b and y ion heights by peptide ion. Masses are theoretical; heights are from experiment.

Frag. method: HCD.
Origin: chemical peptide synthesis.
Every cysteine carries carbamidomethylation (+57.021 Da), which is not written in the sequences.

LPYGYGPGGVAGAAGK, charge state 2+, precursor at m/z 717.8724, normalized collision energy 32
147.113 147 y1
204.134 458 y2
211.144 588 b2
275.171 344 y3
344.193 5 y9²⁺
346.208 124 y4
374.207 151 b3
392.719 124 y10²⁺
403.230 416 y5
421.230 80 y11²⁺
431.229 284 b4
474.267 405 y6
502.762 37 y12²⁺
531.272 35 y13²⁺
573.336 72 y7
594.292 121 b5
612.804 84 y14²⁺
630.357 121 y8
651.314 84 b6
661.330 894 y15²⁺
687.378 111 y9
784.431 674 y10
805.388 15 b8
841.453 999 y11
862.409 46 b9
961.478 66 b10
1004.516 266 y12
1032.515 29 b11
1061.537 614 y13
1089.536 43 b12
1160.573 41 b13
1224.601 382 y14
1231.611 23 b14
1288.632 11 b15
1321.654 45 y15

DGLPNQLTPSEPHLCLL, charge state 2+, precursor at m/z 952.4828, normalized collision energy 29
132.102 30 y1
173.056 20 b2
245.186 34 y2
286.140 90 b3
383.193 30 b4
405.217 52 y3
497.235 42 b5
518.301 22 y4
533.273 35 y9²⁺
625.294 131 b6
655.360 37 y5
738.378 120 b7
750.378 26 b14²⁺
752.412 604 y6
809.917 509 y14²⁺
839.426 100 b8
866.459 26 y15²⁺
881.455 52 y7
968.487 44 y8
1065.540 999 y9
1166.587 503 y10
1279.672 137 y11

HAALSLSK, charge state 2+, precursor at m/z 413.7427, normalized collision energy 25
147.113 419 y1
209.103 826 b2
234.145 564 y2
280.140 152 b3
340.690 31 b7²⁺
347.229 62 y3
393.224 162 b4
434.261 126 y4
480.257 281 b5
547.345 160 y5
593.341 305 b6
618.382 982 y6
680.373 211 b7
689.419 999 y7

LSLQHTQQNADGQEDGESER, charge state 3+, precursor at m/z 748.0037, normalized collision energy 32
175.119 227 y1
201.123 263 b2
304.162 81 y2
391.194 424 y3
404.719 40 b7²⁺
411.167 21 y7²⁺
442.266 24 b4
468.749 95 b8²⁺
475.197 17 y8²⁺
520.236 92 y4
525.770 179 b9²⁺
561.289 196 b10²⁺
577.258 991 y5
579.325 124 b5
618.802 97 b11²⁺
647.313 42 b12²⁺
680.373 132 b6
692.285 925 y6
775.863 22 b14²⁺
808.431 239 b7
821.327 999 y7
833.377 43 b15²⁺
900.873 37 y16²⁺
936.490 234 b8
949.386 176 y8
1006.407 781 y9
1021.444 23 y18²⁺
1050.533 125 b9
1064.960 40 y19²⁺
1121.434 644 y10
1192.471 188 y11
1236.597 97 b11
1293.618 73 b12
1306.514 93 y12
1421.677 17 b13
1434.573 17 y13

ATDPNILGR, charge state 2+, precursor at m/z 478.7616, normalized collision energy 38
173.092 73 b2
175.119 97 y1
232.140 154 y2
288.119 10 b3
335.206 139 y6²⁺
345.224 216 y3
392.719 4 y7²⁺
458.309 176 y4
572.352 284 y5
669.404 999 y6
784.431 122 y7
885.479 12 y8

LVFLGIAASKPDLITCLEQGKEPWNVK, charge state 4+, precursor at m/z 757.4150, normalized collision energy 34
147.113 364 y1
213.160 999 b2
246.181 100 y2
360.224 536 y3
360.228 536 b3
643.356 486 y5
676.347 109 y17³⁺
744.369 103 y12²⁺
771.735 85 y20³⁺
772.399 210 y6
794.893 185 y13²⁺
851.435 103 y14²⁺
852.116 327 y23³⁺
900.494 179 y7
957.515 276 y8
1014.017 410 y17²⁺
1085.574 150 y9
1121.580 185 y19²⁺
1157.099 116 y20²⁺
1214.616 156 y10
1487.731 105 y12
1588.779 125 y13

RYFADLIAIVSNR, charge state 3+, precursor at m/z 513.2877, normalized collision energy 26
175.119 171 y1
376.194 302 y3
440.240 185 b7²⁺
475.262 636 y4
588.346 464 y5
653.304 348 b5
659.383 718 y6
766.388 999 b6
879.472 263 b7
950.509 267 b8

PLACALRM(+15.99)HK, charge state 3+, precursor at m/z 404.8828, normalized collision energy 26
147.113 131 y1
211.144 152 b2
282.181 33 b3
284.172 21 y2
386.218 10 y6²⁺
391.721 14 b7²⁺
431.207 10 y3
465.238 22 b8²⁺
466.234 112 y7²⁺
501.752 996 y8²⁺
533.768 52 b9²⁺
558.294 999 y9²⁺
587.308 12 y4
771.429 16 y6
782.434 12 b7
929.470 13 b8

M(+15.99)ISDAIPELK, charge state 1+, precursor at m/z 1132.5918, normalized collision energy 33
147.113 17 y1
260.197 219 y2
261.127 94 b2
348.159 32 b3
389.239 22 y3
463.186 120 b4
486.292 999 y4
534.223 276 b5
599.376 54 y5
647.307 35 b6
670.413 53 y6
872.472 30 y8